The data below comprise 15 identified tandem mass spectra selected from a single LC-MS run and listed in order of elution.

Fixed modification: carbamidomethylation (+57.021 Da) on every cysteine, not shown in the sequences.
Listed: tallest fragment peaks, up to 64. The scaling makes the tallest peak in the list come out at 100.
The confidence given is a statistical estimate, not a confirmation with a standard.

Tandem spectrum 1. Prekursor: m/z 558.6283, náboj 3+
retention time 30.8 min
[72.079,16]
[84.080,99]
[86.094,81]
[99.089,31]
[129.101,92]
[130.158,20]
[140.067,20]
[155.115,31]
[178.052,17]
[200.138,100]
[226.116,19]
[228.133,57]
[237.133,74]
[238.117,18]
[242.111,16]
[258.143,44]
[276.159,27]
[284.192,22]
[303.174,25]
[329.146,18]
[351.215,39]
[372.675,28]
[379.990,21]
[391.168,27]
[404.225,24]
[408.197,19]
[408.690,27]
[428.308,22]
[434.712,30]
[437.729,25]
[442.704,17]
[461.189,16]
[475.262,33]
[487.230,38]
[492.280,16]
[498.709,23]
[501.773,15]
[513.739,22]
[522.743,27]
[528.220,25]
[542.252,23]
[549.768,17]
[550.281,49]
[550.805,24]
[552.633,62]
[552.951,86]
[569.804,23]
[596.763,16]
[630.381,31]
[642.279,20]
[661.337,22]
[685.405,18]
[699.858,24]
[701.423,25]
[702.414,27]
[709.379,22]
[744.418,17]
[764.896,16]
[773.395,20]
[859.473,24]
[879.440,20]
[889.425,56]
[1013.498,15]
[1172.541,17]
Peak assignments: 276.159 is y2 | 630.381 is y6 | 701.423 is y7 | 351.215 is y7++ | 859.473 is y9 | 773.395 is y15++ | 258.143 is b2 | 372.675 is b6++ | 408.197 is b7++ | 487.230 is b9++ | 522.743 is b10++ | 1172.541 is b12 | 699.858 is b14++ | 129.101 is y1-H2O | 242.111 is b4-H2O++ | 442.704 is b8-H2O++ | 513.739 is b10-H2O++ | 552.633 is precursor-H2O+++ | 552.951 is precursor-NH3+++ | 84.080 is immonium K-NH3 | 86.094 is immonium L/I
Matches:
- KEENKDASAAAGLLEK (confidence 99%)
Theoretical neutral mass: 1672.8632 Da
Intensity explained: 42%
Cleavages seen: 8 of 15
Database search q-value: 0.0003

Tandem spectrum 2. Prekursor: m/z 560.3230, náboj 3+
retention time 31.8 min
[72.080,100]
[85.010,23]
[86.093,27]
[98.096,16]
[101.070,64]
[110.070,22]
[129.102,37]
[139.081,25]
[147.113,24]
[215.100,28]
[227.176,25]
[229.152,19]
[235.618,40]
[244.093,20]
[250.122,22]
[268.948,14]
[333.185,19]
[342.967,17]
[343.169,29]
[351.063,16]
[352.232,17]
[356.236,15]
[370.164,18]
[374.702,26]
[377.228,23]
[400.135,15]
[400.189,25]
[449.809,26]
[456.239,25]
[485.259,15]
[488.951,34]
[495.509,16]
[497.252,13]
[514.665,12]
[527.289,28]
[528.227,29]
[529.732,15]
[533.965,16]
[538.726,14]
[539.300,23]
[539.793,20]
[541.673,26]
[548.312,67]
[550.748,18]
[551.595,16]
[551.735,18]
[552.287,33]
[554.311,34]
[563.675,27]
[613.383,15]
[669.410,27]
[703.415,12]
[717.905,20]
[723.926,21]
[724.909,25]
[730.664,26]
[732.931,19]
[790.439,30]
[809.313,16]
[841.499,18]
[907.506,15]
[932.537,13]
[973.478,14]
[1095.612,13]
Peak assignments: 147.113 is y1 | 377.228 is y7++ | 1095.612 is y11 | 548.312 is y11++ | 732.931 is y14++ | 488.951 is y14+++ | 790.439 is y15++ | 215.100 is b2 | 456.239 is b4 | 129.102 is y1-H2O | 229.152 is y2-NH3 | 539.300 is y11-H2O++ | 539.793 is y11-NH3++ | 723.926 is y14-H2O++ | 552.287 is b11-NH3++ | 554.311 is precursor-H2O+++ | 72.080 is immonium V | 101.070 is immonium Q | 110.070 is immonium H
Matches:
- VDQLKPGTSGHTLVVK (confidence 90%)
Theoretical neutral mass: 1677.9414 Da
Intensity explained: 41%
Cleavages seen: 6 of 15
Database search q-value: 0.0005

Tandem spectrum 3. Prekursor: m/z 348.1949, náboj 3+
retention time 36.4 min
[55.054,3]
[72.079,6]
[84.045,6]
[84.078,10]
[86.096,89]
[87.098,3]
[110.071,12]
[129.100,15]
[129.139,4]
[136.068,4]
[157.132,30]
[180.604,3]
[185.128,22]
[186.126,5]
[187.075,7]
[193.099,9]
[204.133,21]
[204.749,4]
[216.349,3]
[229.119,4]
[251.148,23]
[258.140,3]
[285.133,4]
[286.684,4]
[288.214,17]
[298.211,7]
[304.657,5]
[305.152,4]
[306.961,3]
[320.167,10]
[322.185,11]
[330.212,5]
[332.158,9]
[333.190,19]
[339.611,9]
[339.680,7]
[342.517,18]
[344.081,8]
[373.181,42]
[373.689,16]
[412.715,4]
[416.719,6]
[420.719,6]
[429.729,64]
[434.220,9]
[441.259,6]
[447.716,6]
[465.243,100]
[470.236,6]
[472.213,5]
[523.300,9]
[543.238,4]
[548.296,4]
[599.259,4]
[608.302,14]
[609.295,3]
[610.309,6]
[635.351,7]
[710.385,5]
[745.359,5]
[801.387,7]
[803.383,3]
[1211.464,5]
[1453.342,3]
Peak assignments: 204.133 is y2 | 608.302 is y5 | 304.657 is y5++ | 745.359 is y6 | 373.181 is y6++ | 429.729 is y7++ | 465.243 is y8++ | 185.128 is b2 | 298.211 is b3 | 129.100 is y1-H2O | 420.719 is y7-H2O++ | 157.132 is a2 | 342.517 is precursor-NH3+++ | 251.148 is internal IH | 285.133 is internal HF | 322.185 is internal AIH | 84.045 is immonium E-H2O | 86.096 is immonium L/I | 110.071 is immonium H | 87.098 is immonium L/I isotope
Matches:
- LAIHFQEGK (confidence 99%)
Theoretical neutral mass: 1041.5607 Da
Intensity explained: 64%
Cleavages seen: 5 of 8
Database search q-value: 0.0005

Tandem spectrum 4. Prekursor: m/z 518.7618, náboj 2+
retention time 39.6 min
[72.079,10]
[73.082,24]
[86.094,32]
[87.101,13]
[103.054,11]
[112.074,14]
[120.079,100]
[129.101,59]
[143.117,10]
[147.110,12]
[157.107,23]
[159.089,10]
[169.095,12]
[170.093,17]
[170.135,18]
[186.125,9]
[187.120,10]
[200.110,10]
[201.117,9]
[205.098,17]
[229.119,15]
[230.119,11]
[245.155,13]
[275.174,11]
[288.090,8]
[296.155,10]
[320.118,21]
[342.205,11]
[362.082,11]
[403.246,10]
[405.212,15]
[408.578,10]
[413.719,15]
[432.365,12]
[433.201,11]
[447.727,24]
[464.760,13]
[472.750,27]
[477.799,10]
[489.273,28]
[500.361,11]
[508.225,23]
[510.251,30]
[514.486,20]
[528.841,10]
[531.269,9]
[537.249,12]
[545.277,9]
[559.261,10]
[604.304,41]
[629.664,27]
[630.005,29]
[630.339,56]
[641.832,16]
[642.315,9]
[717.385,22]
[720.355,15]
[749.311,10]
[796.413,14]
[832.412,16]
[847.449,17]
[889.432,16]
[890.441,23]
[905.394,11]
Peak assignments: 489.273 is y4 | 604.304 is y5 | 717.385 is y6 | 832.412 is y7 | 889.432 is y8 | 205.098 is b2 | 320.118 is b3 | 433.201 is b4 | 749.311 is b7 | 157.107 is y1-H2O | 405.212 is a4 | 510.251 is precursor-NH3++ | 86.094 is immonium L/I | 120.079 is immonium F
Matches:
- FGDLDSNLR (confidence 90%)
Theoretical neutral mass: 1035.4985 Da
Intensity explained: 33%
Cleavages seen: 6 of 8
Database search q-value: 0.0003

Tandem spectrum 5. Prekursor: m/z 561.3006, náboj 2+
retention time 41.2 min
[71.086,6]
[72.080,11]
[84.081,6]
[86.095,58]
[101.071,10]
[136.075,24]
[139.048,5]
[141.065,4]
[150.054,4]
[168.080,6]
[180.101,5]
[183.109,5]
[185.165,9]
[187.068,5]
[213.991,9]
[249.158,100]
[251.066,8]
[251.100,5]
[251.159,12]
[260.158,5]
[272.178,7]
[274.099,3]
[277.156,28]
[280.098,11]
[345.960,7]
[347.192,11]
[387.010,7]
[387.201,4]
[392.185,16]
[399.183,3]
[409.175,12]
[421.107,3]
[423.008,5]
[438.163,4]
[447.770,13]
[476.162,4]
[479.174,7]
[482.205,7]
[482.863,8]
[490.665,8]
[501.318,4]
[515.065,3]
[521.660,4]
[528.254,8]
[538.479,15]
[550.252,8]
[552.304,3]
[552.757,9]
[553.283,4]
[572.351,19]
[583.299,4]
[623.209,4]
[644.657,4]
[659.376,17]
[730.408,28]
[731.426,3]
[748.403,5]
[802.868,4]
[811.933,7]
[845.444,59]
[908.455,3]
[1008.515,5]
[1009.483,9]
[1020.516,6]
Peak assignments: 501.318 is y4 | 572.351 is y5 | 659.376 is y6 | 730.408 is y7 | 845.444 is y8 | 1008.515 is y9 | 277.156 is b2 | 392.185 is b3 | 550.252 is b5 | 249.158 is a2 | 552.304 is precursor-H2O++ | 72.080 is immonium V | 86.095 is immonium L/I | 136.075 is immonium Y
Matches:
- LYDASANVLR (confidence 99%)
Theoretical neutral mass: 1120.5877 Da
Intensity explained: 54%
Cleavages seen: 6 of 9
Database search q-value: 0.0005

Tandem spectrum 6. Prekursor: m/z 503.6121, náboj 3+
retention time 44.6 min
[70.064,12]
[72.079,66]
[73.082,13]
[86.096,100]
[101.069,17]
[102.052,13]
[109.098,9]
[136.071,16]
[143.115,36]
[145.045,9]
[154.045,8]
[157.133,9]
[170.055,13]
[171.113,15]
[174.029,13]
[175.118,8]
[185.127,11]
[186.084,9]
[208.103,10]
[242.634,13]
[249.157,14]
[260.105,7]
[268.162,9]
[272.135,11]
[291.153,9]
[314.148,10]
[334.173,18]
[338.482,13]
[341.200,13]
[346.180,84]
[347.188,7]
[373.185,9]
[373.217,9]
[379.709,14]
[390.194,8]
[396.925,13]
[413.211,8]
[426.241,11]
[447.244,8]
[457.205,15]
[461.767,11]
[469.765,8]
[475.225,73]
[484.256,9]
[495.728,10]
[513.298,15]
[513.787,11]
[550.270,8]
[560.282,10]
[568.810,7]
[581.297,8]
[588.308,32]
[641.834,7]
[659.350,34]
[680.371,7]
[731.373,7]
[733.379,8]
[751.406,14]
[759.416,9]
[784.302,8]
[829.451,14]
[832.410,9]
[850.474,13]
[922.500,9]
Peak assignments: 175.118 is y1 | 346.180 is y4 | 475.225 is y5 | 588.308 is y6 | 659.350 is y7 | 379.709 is y8++ | 829.451 is y9 | 513.298 is y11++ | 171.113 is b2 | 484.256 is b5 | 581.297 is b6 | 680.371 is b7 | 751.406 is b8 | 850.474 is b9 | 272.135 is y3-NH3 | 568.810 is y12-NH3++ | 157.133 is internal AI-CO | 185.127 is internal AI | 268.162 is internal PVA | 413.211 is internal VANQ | 70.064 is immonium P | 72.079 is immonium V | 86.096 is immonium L/I | 101.069 is immonium Q | 73.082 is immonium V isotope
Matches:
- AVANQPVAVAIEGGGR (confidence 99%)
Theoretical neutral mass: 1507.8107 Da
Intensity explained: 59%
Cleavages seen: 10 of 15
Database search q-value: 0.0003

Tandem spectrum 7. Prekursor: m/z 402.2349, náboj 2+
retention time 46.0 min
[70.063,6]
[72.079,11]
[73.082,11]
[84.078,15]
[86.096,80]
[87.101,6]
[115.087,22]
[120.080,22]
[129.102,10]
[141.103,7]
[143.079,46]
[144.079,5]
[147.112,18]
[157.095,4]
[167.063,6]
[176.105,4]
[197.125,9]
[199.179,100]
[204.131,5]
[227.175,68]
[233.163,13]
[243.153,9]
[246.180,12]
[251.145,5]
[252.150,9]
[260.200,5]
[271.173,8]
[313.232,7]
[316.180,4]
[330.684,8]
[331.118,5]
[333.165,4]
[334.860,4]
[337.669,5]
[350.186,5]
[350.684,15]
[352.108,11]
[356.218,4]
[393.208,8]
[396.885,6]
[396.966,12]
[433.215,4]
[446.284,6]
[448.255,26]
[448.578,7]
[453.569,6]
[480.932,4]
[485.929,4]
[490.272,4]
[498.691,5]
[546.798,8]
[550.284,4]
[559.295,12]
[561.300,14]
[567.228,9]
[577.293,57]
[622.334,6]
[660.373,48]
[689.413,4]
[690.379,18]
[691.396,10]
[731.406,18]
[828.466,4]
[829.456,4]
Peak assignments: 147.112 is y1 | 204.131 is y2 | 448.255 is y4 | 577.293 is y5 | 690.379 is y6 | 227.175 is b2 | 356.218 is b3 | 129.102 is y1-H2O | 559.295 is y5-H2O | 199.179 is a2 | 70.063 is immonium P | 86.096 is immonium L/I | 120.080 is immonium F | 87.101 is immonium L/I isotope
Matches:
- LLEPFGK (confidence 98%)
Theoretical neutral mass: 802.4589 Da
Intensity explained: 48%
Cleavages seen: 5 of 6
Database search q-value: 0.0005

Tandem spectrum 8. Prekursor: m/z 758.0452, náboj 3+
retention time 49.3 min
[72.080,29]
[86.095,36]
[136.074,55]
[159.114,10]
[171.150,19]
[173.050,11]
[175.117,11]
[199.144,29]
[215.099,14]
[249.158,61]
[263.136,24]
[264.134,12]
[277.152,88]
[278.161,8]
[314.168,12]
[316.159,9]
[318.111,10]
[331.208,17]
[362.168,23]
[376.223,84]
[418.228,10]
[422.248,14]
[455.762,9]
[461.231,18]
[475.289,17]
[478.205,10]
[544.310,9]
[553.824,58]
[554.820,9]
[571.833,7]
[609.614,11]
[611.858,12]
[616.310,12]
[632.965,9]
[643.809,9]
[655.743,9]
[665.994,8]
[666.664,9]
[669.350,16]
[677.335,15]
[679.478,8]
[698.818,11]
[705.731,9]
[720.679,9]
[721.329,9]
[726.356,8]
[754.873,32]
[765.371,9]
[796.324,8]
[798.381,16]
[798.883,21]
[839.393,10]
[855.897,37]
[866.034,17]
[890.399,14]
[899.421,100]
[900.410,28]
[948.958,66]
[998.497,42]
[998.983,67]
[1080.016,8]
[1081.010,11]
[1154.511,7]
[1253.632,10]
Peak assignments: 175.117 is y1 | 455.762 is y8++ | 553.824 is y10++ | 726.356 is y13++ | 754.873 is y14++ | 798.381 is y15++ | 855.897 is y16++ | 899.421 is y17++ | 948.958 is y18++ | 632.965 is y18+++ | 998.497 is y19++ | 665.994 is y19+++ | 1080.016 is y20++ | 277.152 is b2 | 376.223 is b3 | 475.289 is b4 | 890.399 is y17-H2O++ | 544.310 is b5-H2O | 249.158 is a2 | 199.144 is internal VV | 263.136 is internal YV | 72.080 is immonium V | 86.095 is immonium L/I | 136.074 is immonium Y | 798.883 is y15++ isotope
Matches:
- IYVVSDSGDDDPVNPRPGTLR (confidence 99%)
Theoretical neutral mass: 2271.1131 Da
Intensity explained: 63%
Cleavages seen: 11 of 20
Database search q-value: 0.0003

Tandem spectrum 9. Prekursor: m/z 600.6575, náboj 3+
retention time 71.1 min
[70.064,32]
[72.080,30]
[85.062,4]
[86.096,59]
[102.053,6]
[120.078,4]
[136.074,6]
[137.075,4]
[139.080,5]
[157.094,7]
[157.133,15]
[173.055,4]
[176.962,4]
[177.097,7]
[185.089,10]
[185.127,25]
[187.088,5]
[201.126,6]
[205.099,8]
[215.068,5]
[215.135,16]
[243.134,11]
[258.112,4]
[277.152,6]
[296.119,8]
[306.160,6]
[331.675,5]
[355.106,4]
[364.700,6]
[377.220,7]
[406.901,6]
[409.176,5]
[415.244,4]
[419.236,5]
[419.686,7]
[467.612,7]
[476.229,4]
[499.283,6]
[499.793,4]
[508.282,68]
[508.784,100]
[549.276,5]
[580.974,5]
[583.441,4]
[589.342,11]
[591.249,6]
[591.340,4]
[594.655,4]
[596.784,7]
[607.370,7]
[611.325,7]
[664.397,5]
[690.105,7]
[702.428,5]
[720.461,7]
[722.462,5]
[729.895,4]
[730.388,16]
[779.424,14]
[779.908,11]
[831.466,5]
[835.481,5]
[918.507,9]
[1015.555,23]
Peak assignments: 607.370 is y5 | 720.461 is y6 | 835.481 is y7 | 729.895 is y13++ | 779.424 is y14++ | 243.134 is b2 | 215.135 is a2 | 594.655 is precursor-H2O+++ | 72.080 is immonium V | 86.096 is immonium L/I | 136.074 is immonium Y
Matches:
- EIVGNHSDIDIYLALK (confidence 90%)
Theoretical neutral mass: 1798.9465 Da
Intensity explained: 23%
Cleavages seen: 5 of 15
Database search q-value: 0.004

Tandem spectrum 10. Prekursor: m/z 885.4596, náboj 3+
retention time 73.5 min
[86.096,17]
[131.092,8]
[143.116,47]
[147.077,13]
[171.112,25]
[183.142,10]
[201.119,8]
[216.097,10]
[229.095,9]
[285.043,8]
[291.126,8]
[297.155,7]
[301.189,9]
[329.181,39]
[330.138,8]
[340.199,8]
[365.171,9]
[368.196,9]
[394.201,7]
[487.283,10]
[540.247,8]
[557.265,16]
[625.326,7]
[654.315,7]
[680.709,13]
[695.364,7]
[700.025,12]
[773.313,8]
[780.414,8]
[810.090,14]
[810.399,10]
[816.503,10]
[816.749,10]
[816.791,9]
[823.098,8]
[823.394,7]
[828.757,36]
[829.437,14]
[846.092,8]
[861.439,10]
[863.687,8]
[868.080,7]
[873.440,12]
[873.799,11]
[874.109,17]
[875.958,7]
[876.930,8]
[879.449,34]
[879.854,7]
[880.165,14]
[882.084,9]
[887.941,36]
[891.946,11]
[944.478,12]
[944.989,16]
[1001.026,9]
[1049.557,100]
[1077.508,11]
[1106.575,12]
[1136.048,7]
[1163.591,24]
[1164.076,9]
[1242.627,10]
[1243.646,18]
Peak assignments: 487.283 is y9++ | 695.364 is y13++ | 887.941 is y17++ | 944.478 is y18++ | 1001.026 is y19++ | 1049.557 is y20++ | 1106.575 is y21++ | 1163.591 is y23++ | 1242.627 is y25++ | 828.757 is y25+++ | 171.112 is b2 | 329.181 is b4 | 557.265 is b7 | 654.315 is b8 | 368.196 is b5-H2O | 540.247 is b7-NH3 | 143.116 is a2 | 879.449 is precursor-H2O+++ | 216.097 is internal GTG | 330.138 is internal TGGN | 86.096 is immonium L/I
Matches:
- GLGTGGNPLLGEQAAEESKDTIANALK (confidence 90%)
Theoretical neutral mass: 2653.3559 Da
Intensity explained: 53%
Cleavages seen: 9 of 26
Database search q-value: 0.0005

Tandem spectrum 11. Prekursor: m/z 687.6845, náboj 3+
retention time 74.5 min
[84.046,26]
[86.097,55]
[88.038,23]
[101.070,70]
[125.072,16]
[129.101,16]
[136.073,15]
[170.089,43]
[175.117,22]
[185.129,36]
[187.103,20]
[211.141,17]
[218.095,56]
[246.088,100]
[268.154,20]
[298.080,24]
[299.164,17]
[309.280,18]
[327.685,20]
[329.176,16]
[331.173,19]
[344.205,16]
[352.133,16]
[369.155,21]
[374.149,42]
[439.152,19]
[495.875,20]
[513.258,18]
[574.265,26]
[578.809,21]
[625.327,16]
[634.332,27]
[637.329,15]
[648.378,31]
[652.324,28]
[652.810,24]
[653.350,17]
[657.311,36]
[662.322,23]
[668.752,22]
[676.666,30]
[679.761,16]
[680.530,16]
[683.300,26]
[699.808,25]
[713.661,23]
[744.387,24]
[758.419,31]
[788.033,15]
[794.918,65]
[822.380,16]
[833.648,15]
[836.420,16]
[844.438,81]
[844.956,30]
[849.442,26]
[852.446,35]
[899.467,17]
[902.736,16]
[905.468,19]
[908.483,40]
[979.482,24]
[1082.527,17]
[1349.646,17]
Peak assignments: 175.117 is y1 | 758.419 is y7 | 744.387 is y13++ | 794.918 is y14++ | 844.438 is y15++ | 908.483 is y16++ | 246.088 is b2 | 374.149 is b3 | 574.265 is b5 | 905.468 is b8 | 652.324 is b11++ | 513.258 is y9-NH3++ | 899.467 is y16-H2O++ | 218.095 is a2 | 84.046 is immonium E-H2O | 86.097 is immonium L/I | 101.070 is immonium Q
Matches:
- NMQVTIAFNHFGEGLVQR (confidence 90%)
Theoretical neutral mass: 2060.0262 Da
Intensity explained: 42%
Cleavages seen: 7 of 17
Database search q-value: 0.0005

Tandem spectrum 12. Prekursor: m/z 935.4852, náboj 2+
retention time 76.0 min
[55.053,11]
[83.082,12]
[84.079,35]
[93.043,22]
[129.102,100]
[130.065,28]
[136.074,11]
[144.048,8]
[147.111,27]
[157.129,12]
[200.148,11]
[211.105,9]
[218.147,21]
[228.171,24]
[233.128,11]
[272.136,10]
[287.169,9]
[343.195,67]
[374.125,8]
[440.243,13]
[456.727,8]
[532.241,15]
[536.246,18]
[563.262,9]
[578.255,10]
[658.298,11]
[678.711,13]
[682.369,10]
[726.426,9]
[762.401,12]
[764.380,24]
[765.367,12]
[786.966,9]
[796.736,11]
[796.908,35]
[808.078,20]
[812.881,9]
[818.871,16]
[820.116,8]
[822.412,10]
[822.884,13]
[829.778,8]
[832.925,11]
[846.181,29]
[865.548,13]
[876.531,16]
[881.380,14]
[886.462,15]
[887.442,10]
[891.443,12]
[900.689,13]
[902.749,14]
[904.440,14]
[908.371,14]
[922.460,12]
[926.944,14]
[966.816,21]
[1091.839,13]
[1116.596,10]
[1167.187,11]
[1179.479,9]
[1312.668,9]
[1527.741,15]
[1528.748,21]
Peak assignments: 147.111 is y1 | 218.147 is y2 | 536.246 is y5 | 762.401 is y7 | 1527.741 is y13 | 764.380 is y13++ | 228.171 is b2 | 343.195 is b3 | 440.243 is b4 | 922.460 is b8 | 129.102 is y1-H2O | 812.881 is y14-H2O++ | 904.440 is b8-H2O | 84.079 is immonium K-NH3 | 136.074 is immonium Y | 1528.748 is y13 isotope
Matches:
- VKDPYGYVWLICSAAK (confidence 90%)
Theoretical neutral mass: 1868.9495 Da
Intensity explained: 40%
Cleavages seen: 8 of 15
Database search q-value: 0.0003

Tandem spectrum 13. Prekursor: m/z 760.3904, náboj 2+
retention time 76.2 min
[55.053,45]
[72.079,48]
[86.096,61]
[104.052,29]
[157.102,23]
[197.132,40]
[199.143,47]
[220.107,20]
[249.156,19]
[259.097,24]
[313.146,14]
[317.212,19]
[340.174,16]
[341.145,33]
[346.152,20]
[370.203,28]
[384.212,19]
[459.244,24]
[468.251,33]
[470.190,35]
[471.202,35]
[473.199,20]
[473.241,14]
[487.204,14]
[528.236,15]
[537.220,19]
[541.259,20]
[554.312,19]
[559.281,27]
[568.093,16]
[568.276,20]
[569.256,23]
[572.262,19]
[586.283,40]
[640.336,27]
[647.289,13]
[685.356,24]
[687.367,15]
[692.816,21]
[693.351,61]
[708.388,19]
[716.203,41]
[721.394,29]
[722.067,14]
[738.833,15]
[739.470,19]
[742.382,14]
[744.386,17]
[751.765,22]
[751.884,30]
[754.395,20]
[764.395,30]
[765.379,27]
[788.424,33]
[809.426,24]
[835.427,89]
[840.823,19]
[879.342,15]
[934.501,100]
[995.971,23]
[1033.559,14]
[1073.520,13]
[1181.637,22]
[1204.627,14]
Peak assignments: 693.351 is y5 | 764.395 is y6 | 835.427 is y7 | 934.501 is y8 | 1033.559 is y9 | 1204.627 is y11 | 586.283 is b6 | 685.356 is b7 | 459.244 is y8-NH3++ | 470.190 is b5-NH3 | 568.276 is b6-H2O | 569.256 is b6-NH3 | 809.426 is b9-H2O | 751.884 is precursor-NH3++ | 72.079 is immonium V | 86.096 is immonium L/I
Matches:
- IDSNGVVAAFLEER (confidence 90%)
Theoretical neutral mass: 1518.7678 Da
Intensity explained: 37%
Cleavages seen: 6 of 13
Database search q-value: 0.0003

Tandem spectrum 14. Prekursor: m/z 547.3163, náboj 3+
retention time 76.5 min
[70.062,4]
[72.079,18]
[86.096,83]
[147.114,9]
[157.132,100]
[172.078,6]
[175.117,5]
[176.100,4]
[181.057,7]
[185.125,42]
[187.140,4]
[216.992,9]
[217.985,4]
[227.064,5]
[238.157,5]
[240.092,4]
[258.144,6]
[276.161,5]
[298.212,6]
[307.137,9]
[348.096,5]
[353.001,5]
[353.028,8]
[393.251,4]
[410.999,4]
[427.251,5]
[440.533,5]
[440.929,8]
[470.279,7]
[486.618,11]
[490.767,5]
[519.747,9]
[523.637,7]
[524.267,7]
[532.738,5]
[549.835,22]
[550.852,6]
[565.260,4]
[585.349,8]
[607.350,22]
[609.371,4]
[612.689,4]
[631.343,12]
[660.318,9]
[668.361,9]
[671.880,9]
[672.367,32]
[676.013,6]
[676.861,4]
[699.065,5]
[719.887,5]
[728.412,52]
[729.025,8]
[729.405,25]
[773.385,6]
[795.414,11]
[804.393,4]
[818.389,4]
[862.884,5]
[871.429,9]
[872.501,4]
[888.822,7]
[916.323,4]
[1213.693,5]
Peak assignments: 147.114 is y1 | 276.161 is y2 | 585.349 is y5 | 549.835 is y9++ | 1213.693 is y10 | 607.350 is y10++ | 671.880 is y11++ | 728.412 is y12++ | 523.637 is y13+++ | 185.125 is b2 | 298.212 is b3 | 427.251 is b4 | 258.144 is y2-H2O | 719.887 is y12-NH3++ | 524.267 is b5-H2O | 157.132 is a2 | 70.062 is immonium P | 72.079 is immonium V | 86.096 is immonium L/I
Matches:
- ALLEDPIFRPLVEK (confidence 99%)
Theoretical neutral mass: 1638.9345 Da
Intensity explained: 56%
Cleavages seen: 8 of 13
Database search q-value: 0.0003

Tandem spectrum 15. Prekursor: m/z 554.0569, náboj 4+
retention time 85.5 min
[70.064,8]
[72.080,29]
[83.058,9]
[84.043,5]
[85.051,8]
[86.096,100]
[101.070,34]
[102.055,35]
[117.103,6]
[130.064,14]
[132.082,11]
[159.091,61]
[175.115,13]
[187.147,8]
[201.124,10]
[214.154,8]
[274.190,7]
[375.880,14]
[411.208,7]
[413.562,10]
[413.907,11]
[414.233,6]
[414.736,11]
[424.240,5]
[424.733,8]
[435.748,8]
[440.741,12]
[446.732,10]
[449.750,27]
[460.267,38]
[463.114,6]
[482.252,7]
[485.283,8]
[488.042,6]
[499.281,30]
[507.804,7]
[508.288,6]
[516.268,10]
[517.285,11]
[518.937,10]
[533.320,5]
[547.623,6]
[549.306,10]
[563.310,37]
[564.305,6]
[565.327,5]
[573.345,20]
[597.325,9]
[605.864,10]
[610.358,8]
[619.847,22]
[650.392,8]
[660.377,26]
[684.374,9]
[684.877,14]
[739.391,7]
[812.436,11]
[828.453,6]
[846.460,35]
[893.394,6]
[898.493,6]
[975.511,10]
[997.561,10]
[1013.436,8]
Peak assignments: 274.190 is y2 | 460.267 is y3 | 573.345 is y4 | 660.377 is y5 | 846.460 is y6 | 975.511 is y7 | 516.268 is b5 | 414.233 is b8++ | 898.493 is b9 | 449.750 is b9++ | 997.561 is b10 | 499.281 is b10++ | 563.310 is b11++ | 375.880 is b11+++ | 619.847 is b12++ | 684.374 is b13++ | 547.623 is b15+++ | 828.453 is y6-H2O | 414.736 is y6-H2O++ | 684.877 is y11-H2O++ | 440.741 is b9-H2O++ | 201.124 is internal SL | 610.358 is internal PITAVQ | 70.064 is immonium P | 72.080 is immonium V | 84.043 is immonium E-H2O | 86.096 is immonium L/I | 101.070 is immonium Q | 102.055 is immonium E | 159.091 is immonium W
Matches:
- AHAVHPITAVQLEWSLWVR (confidence 99%)
Theoretical neutral mass: 2212.1905 Da
Intensity explained: 70%
Cleavages seen: 11 of 18
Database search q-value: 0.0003

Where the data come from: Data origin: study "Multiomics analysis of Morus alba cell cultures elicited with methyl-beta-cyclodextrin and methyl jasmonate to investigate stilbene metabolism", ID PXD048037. The sample was sourced from Morus alba. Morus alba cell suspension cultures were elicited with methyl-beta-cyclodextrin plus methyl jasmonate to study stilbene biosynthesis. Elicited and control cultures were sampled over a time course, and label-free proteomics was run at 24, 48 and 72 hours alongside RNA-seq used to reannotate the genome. Experimental condition: material: suspension culture cells; extract: total protein, phenol extraction, tryptic digest; treatment: control (unelicited); time: 72 h. Digestion enzyme: trypsin. Mass spectrometer: 6550 iFunnel Q-TOF LC/MS. Fragmentation method: CID.